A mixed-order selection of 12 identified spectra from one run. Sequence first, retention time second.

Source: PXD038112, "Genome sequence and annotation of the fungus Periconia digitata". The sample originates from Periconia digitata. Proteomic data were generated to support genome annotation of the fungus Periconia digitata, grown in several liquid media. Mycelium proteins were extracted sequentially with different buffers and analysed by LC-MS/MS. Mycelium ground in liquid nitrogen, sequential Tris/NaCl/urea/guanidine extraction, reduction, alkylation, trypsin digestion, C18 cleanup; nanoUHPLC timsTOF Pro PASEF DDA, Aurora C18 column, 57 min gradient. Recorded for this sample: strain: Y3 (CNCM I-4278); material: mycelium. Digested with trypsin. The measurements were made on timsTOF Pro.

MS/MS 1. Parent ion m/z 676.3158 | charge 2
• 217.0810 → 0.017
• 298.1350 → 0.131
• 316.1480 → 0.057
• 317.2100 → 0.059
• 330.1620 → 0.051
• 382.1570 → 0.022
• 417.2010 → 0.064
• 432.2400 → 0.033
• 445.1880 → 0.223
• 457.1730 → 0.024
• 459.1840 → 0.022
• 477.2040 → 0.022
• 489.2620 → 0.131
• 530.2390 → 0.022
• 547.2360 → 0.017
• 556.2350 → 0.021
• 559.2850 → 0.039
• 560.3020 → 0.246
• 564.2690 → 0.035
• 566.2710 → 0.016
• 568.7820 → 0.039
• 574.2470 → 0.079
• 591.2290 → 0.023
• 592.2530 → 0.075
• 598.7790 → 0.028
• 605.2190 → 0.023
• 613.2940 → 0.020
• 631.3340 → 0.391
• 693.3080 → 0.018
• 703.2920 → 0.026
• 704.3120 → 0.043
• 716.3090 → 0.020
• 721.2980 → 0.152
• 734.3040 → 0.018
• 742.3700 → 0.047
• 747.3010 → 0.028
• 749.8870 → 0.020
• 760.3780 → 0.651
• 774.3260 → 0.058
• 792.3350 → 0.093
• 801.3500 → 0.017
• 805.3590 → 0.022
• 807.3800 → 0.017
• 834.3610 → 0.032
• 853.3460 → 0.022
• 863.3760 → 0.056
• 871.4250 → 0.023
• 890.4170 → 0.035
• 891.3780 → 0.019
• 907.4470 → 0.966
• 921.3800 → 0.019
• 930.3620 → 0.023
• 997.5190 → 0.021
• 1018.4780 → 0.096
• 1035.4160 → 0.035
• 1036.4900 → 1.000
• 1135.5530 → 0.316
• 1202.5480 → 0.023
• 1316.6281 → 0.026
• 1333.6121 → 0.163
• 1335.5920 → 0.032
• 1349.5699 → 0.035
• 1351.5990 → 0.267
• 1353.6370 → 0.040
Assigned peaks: 317.2100 [y3 +IGK], 432.2400 [y4 +D], 489.2620 [y5 +G], 560.3020 [y6 +A], 631.3340 [y7 +A], 760.3780 [y8 +E], 907.4470 [y9 +F], 1036.4900 [y10 +E], 1135.5530 [y11 +V], 217.0810 [b2 +DT], 316.1480 [b3 +V], 445.1880 [b4 +E], 592.2530 [b5 +F], 721.2980 [b6 +E], 792.3350 [b7 +A], 863.3760 [b8 +A], 1035.4160 [b10 +GD], 742.3700 [y8-H2O], 890.4170 [y9-NH3], 1018.4780 [y10-H2O], 559.2850 [y11-H2O++], 298.1350 [b3-H2O], 574.2470 [b5-H2O], 703.2920 [b6-H2O], 774.3260 [b7-H2O], 693.3080 [a6], 330.1620 [int. TVE]
First choice: DTVEFEAAGDIGK
Estimated probability: 99%
tR = 27.2 min

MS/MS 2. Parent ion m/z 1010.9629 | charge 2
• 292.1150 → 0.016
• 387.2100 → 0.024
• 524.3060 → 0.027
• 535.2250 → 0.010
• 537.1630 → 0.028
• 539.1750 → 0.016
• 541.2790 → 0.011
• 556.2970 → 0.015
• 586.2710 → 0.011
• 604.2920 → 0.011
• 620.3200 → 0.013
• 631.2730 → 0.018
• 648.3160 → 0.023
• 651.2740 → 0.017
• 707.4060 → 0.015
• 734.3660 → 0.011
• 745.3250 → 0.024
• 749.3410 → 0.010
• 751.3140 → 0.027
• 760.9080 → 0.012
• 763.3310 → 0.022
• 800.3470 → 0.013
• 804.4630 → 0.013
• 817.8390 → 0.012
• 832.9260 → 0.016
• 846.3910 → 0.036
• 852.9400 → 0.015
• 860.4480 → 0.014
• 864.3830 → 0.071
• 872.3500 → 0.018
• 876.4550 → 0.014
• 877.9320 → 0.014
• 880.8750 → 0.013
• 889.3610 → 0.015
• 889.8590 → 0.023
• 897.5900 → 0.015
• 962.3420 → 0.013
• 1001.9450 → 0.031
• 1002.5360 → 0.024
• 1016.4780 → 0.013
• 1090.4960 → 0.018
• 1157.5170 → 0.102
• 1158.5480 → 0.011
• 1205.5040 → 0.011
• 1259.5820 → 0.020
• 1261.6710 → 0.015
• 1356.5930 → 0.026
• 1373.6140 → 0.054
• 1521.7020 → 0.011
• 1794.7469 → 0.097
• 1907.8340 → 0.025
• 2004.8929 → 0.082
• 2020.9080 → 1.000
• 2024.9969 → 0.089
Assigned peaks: 524.3060 [y4], 1157.5170 [y9], 1373.6140 [y11 +DT], 1794.7469 [y14 +C[Carbamidomethyl]NF], 1907.8340 [y15 +I], 387.2100 [b3 +LIC[Carbamidomethyl]], 648.3160 [b5 +NF], 763.3310 [b6 +D], 864.3830 [b7 +T], 1090.4960 [b9 +PE], 1205.5040 [b10 +D], 1356.5930 [y11-NH3], 889.3610 [y14-NH3++], 745.3250 [b6-H2O], 846.3910 [b7-H2O], 620.3200 [a5], 1001.9450 [precursor-H2O++], 2020.9080 [precursor], 889.8590 [y14-NH3++ M+1]
First choice: LIC[Carbamidomethyl]NFDTPEDYETYLK
Estimated probability: 99%
tR = 34.6 min

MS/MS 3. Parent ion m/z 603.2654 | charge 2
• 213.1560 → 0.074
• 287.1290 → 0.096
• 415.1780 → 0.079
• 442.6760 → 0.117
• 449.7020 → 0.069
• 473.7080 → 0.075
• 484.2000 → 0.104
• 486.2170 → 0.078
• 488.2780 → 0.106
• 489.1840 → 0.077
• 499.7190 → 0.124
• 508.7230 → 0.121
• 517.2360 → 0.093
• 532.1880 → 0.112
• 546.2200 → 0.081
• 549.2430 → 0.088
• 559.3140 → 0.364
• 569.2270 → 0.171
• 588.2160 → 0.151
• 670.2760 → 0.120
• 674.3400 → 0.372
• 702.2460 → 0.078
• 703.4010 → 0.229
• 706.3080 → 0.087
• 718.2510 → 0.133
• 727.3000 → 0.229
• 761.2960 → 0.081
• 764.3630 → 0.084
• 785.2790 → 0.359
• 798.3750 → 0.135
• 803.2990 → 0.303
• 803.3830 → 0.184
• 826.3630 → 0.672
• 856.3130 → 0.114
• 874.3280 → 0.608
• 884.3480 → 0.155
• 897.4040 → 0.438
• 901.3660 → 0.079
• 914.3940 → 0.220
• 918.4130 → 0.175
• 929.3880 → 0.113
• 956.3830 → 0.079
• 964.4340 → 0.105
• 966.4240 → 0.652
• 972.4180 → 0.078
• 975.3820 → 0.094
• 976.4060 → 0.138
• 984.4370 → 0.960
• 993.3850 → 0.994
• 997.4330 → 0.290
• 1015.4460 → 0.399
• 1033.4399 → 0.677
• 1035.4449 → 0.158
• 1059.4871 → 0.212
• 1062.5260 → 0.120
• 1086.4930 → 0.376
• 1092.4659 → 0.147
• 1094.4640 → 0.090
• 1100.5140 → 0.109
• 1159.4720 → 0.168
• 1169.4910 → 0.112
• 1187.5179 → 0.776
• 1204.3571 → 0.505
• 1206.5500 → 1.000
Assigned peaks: 488.2780 [y4], 559.3140 [y5 +A], 674.3400 [y6 +D], 803.3830 [y7 +E], 918.4130 [y8 +D], 1033.4399 [y9 +D], 532.1880 [b5], 718.2510 [b7 +DA], 1015.4460 [y9-H2O]
First choice: TADDEDAAELR
Estimated probability: 99%
tR = 12.5 min

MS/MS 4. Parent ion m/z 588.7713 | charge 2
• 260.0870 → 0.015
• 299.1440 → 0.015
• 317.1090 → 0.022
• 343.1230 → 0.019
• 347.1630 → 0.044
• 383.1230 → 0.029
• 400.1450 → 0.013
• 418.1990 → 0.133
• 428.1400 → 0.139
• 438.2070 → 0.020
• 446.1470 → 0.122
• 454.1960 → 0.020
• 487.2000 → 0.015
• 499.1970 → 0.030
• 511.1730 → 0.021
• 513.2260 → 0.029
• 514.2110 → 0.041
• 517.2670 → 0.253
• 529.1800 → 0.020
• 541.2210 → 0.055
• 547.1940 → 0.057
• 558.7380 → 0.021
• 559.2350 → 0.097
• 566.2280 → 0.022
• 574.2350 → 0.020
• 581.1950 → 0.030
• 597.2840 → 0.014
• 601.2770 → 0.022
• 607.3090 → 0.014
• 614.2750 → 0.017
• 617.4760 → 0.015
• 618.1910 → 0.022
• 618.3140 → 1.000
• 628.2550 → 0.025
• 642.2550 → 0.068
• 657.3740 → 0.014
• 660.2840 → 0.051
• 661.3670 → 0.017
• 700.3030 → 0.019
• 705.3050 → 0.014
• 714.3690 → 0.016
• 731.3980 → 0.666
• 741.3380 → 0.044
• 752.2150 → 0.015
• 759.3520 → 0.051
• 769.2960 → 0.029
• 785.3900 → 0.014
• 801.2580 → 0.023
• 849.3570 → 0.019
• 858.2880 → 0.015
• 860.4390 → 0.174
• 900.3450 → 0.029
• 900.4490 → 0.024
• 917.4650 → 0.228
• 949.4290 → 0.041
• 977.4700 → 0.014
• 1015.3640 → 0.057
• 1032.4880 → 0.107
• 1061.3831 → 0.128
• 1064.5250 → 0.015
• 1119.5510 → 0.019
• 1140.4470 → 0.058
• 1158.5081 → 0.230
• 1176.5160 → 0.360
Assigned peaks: 347.1630 [y3 +DGR], 418.1990 [y4 +A], 517.2670 [y5 +V], 618.3140 [y6 +T], 731.3980 [y7 +I], 860.4390 [y8 +E], 917.4650 [y9 +G], 1032.4880 [y10 +D], 260.0870 [b3 +GSD], 317.1090 [b4 +G], 446.1470 [b5 +E], 559.2350 [b6 +I], 660.2840 [b7 +T], 759.3520 [b8 +V], 714.3690 [y7-NH3], 900.4490 [y9-NH3], 428.1400 [b5-H2O], 541.2210 [b6-H2O], 642.2550 [b7-H2O], 741.3380 [b8-H2O]
First choice: GSDGEITVADGR
Estimated probability: 99%
tR = 13.0 min

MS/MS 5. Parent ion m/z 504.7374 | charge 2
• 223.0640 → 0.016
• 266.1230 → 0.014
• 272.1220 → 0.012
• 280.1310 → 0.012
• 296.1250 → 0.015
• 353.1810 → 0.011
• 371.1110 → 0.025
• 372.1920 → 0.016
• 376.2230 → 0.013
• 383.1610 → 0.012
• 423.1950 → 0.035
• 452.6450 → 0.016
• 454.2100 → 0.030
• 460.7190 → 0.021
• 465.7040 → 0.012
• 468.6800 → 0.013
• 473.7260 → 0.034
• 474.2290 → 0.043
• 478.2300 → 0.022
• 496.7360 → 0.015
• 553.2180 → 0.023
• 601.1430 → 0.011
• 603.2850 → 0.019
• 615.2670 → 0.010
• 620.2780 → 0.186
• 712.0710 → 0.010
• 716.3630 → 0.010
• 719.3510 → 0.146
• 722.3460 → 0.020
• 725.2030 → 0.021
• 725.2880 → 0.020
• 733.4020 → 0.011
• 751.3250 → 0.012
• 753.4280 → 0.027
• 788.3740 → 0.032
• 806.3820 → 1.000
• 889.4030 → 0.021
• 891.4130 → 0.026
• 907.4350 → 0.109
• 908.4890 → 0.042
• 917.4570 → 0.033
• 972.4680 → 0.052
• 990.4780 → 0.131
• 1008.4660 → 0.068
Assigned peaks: 376.2230 [y4], 620.2780 [y6 +DE], 719.3510 [y7 +V], 806.3820 [y8 +S], 907.4350 [y9 +T], 454.2100 [y9++], 788.3740 [y8-H2O], 889.4030 [y9-H2O], 272.1220 [b3-H2O], 615.2670 [b6-H2O]
First choice: TTSVDEASAK
Estimated probability: 99%
tR = 0.6 min

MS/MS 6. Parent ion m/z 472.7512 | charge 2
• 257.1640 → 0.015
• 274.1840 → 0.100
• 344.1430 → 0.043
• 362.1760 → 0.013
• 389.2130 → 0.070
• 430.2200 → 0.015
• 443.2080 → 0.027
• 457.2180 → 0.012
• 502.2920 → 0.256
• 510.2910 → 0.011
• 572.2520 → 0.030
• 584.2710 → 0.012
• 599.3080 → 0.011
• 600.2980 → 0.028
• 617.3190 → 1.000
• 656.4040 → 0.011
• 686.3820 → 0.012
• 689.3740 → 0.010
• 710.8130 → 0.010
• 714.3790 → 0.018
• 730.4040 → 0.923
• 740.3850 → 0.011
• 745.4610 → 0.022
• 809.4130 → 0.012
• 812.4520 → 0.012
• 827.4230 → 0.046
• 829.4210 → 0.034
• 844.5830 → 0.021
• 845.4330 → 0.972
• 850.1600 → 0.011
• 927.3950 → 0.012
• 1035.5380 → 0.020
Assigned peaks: 274.1840 [y2 +VR], 389.2130 [y3 +D], 502.2920 [y4 +I], 617.3190 [y5 +D], 730.4040 [y6 +I], 845.4330 [y7 +D], 443.2080 [b4], 599.3080 [y5-H2O], 600.2980 [y5-NH3], 827.4230 [y7-H2O], 344.1430 [int. DID]
First choice: VDIDIDVR
Estimated probability: 99%
tR = 26.8 min

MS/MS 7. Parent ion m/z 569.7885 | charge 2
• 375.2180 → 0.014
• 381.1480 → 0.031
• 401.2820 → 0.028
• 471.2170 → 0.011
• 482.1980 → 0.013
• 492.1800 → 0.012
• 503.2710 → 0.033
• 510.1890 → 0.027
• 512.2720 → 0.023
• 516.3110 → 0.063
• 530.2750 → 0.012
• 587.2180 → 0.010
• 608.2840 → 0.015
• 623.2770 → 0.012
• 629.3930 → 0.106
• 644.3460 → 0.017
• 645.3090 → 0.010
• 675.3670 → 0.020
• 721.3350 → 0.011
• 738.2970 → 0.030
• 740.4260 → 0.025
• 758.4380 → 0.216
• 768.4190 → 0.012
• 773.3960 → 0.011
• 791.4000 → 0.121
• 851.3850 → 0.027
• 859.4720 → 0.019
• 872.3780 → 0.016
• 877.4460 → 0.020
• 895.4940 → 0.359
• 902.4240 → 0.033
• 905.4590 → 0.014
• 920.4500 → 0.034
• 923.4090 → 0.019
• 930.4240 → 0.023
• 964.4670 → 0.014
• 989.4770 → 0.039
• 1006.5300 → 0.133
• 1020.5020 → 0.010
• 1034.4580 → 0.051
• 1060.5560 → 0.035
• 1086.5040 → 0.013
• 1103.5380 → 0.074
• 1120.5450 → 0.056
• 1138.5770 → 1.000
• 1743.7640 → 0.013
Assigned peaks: 401.2820 [y3 +LIR], 516.3110 [y4 +D], 629.3930 [y5 +I], 758.4380 [y6 +E], 895.4940 [y7 +H], 512.2720 [y8++ +Q], 381.1480 [b3 +DQH], 510.1890 [b4 +E], 623.2770 [b5 +I], 738.2970 [b6 +D], 851.3850 [b7 +L], 964.4670 [b8 +I], 740.4260 [y6-H2O], 1006.5300 [y8-NH3], 503.2710 [y8-H2O++], 492.1800 [b4-H2O], 482.1980 [a4], 1138.5770 [precursor]
First choice: DQHEIDLIR
Estimated probability: 99%
tR = 20.2 min

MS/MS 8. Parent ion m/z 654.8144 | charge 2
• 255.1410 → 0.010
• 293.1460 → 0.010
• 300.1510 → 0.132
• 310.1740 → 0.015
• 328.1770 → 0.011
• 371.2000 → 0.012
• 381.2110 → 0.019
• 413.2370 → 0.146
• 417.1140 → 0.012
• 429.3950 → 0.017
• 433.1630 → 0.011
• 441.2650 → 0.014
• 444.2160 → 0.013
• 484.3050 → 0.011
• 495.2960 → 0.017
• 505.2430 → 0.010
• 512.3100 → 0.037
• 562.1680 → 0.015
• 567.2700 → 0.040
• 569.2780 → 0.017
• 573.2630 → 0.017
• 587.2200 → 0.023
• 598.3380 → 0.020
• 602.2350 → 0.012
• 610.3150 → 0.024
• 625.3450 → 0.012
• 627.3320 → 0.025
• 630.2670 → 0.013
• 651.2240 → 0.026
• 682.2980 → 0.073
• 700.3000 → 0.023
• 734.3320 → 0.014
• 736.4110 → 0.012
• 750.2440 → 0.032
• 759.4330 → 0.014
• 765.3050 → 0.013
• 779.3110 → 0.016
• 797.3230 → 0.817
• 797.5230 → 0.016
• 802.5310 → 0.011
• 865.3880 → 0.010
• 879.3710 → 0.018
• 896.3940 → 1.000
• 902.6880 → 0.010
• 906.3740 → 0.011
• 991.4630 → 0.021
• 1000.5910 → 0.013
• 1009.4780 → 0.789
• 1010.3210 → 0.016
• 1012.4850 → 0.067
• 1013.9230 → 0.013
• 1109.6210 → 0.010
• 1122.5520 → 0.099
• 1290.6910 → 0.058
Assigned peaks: 310.1740 [y2 +YK], 381.2110 [y3 +A], 567.2700 [y5 +GE], 682.2980 [y6 +D], 797.3230 [y7 +D], 896.3940 [y8 +V], 1009.4780 [y9 +L], 505.2430 [y9++], 1122.5520 [y10 +I], 300.1510 [b3 +DAI], 413.2370 [b4 +L], 512.3100 [b5 +V], 627.3320 [b6 +D], 293.1460 [y2-NH3], 779.3110 [y7-H2O], 879.3710 [y8-NH3], 991.4630 [y9-H2O], 441.2650 [int. ILVD]
First choice: DAILVDDGEAYK
Estimated probability: 99%
tR = 26.0 min

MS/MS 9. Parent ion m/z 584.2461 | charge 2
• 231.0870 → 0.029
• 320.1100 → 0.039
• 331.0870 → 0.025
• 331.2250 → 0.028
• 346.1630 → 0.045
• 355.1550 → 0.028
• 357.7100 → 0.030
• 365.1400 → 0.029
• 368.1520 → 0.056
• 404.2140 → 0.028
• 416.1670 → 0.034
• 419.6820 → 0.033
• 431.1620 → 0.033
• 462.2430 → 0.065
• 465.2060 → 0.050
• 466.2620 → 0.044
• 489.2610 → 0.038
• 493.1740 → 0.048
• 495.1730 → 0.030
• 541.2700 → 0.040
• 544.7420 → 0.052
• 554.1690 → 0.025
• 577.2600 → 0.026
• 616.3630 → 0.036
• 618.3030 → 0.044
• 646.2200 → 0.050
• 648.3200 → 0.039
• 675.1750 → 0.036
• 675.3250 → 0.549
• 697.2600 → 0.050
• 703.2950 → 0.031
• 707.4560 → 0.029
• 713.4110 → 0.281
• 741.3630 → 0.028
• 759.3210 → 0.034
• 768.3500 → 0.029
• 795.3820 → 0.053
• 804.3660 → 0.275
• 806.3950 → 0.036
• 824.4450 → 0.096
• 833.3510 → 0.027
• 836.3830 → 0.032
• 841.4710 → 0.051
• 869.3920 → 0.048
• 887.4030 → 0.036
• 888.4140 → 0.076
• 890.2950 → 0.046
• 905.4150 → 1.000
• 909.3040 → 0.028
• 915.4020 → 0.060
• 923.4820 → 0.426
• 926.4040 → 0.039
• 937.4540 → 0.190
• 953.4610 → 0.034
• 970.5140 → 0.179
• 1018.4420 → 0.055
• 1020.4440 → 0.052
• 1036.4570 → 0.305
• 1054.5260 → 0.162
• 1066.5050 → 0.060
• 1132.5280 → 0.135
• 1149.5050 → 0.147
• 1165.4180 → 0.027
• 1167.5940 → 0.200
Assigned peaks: 489.2610 [y4], 618.3030 [y5 +E], 675.3250 [y6 +G], 804.3660 [y7 +E], 905.4150 [y8 +T], 1036.4570 [y9 +M], 493.1740 [b4], 887.4030 [y8-H2O], 1018.4420 [y9-H2O], 890.2950 [b8-H2O]
First choice: MMTEGENDLK
Estimated probability: 99%
tR = 13.0 min

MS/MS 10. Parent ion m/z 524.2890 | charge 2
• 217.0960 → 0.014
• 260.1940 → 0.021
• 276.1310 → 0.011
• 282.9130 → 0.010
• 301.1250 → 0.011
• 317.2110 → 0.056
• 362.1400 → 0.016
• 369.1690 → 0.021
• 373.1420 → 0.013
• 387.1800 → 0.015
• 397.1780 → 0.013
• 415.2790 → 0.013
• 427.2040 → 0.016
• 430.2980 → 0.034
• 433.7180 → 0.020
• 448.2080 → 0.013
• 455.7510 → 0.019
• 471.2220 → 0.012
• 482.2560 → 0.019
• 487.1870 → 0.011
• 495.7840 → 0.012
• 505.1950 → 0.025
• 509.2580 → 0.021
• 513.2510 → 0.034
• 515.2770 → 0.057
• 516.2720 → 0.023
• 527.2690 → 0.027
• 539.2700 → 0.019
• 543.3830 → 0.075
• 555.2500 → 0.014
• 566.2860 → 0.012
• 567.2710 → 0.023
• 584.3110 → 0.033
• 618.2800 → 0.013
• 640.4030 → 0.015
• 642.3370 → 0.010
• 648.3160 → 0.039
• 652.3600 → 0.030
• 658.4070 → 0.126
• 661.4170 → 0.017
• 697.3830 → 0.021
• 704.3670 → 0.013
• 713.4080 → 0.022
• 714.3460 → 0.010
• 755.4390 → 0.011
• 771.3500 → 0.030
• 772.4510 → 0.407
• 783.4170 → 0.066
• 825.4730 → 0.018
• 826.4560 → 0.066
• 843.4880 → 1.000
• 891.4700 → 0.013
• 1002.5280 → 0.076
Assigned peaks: 260.1940 [y2 +LK], 317.2110 [y3 +G], 430.2980 [y4 +L], 543.3830 [y5 +L], 658.4070 [y6 +D], 772.4510 [y7 +N], 843.4880 [y8 +A], 495.7840 [y9++ +F], 276.1310 [b3 +GFA], 505.1950 [b5 +ND], 618.2800 [b6 +L], 640.4030 [y6-H2O], 825.4730 [y8-H2O], 826.4560 [y8-NH3], 373.1420 [b4-NH3], 487.1870 [b5-H2O], 714.3460 [b7-NH3], 771.3500 [b8-NH3], 515.2770 [precursor-H2O++]
First choice: GFANDLLGLK
Estimated probability: 99%
tR = 33.4 min

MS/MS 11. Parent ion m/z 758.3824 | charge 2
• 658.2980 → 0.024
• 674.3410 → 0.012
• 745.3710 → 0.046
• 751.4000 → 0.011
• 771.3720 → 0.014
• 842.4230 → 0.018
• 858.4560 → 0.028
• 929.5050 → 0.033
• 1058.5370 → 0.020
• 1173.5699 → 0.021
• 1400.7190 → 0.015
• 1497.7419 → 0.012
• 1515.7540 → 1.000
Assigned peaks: 674.3410 [y6], 745.3710 [y7 +A], 858.4560 [y8 +I], 929.5050 [y9 +A], 1058.5370 [y10 +E], 1173.5699 [y11 +D], 1400.7190 [y13 +KV], 658.2980 [b6], 771.3720 [b7 +I], 842.4230 [b8 +A], 1515.7540 [precursor]
First choice: DKVDEAIAALDEAR
Estimated probability: 99%
tR = 29.7 min

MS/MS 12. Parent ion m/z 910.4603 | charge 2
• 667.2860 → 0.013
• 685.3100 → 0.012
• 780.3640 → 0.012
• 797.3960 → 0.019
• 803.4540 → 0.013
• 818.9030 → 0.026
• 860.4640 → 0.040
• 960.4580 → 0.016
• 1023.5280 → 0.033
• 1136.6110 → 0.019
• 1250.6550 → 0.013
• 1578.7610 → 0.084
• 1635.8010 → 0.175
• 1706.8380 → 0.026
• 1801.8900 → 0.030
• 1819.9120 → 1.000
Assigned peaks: 803.4540 [y7], 860.4640 [y8 +G], 1023.5280 [y9 +Y], 1136.6110 [y10 +L], 1250.6550 [y11 +N], 1578.7610 [y14 +PAC[Carbamidomethyl]], 1635.8010 [y15 +G], 1706.8380 [y16 +A], 797.3960 [b8], 960.4580 [b9 +Y], 667.2860 [b7-NH3], 780.3640 [b8-NH3], 1819.9120 [precursor]
First choice: LAGPAC[Carbamidomethyl]NLYGTDIVDLK
Estimated probability: 99%
tR = 33.7 min